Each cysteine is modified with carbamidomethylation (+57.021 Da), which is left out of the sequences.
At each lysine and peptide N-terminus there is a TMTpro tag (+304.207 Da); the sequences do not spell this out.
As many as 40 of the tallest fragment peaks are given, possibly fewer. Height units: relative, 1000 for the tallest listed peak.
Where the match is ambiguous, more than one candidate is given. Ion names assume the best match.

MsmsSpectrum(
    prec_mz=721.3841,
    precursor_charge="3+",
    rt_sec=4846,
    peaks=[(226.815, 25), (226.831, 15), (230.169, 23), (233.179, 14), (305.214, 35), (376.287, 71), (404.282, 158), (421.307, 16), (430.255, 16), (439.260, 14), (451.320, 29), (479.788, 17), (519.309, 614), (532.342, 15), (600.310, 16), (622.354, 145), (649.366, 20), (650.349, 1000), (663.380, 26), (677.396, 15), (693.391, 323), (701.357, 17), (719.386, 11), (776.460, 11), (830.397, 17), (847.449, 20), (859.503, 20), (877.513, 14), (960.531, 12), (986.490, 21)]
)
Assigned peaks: 600.310 y5+, 701.357 y6+, 830.397 y7+, 986.490 y9+, 532.342 b2+, 663.380 b3+, 776.460 b4+, 877.513 b5+, 859.503 b5-H2O+, 305.214 whole tag
First choice: LNMLTVAEGVETPEQAR - 90%
Mods: only the fixed ones
Chemical formula: C86[13C]7H157N23[15N]2O31S
Theoretical neutral mass: 2161.1374 Da
Mass error: -3.2 ppm
Intensity explained: 7%
Bond coverage: 8 of 16
Observed mass: 2161.130 Da
Residues whose order the peaks leave open: L1-N2, V6-E8, G9-V10, P13-R17

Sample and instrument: Cleaved with trypsin. Instrument for these spectra: Orbitrap Fusion Lumos.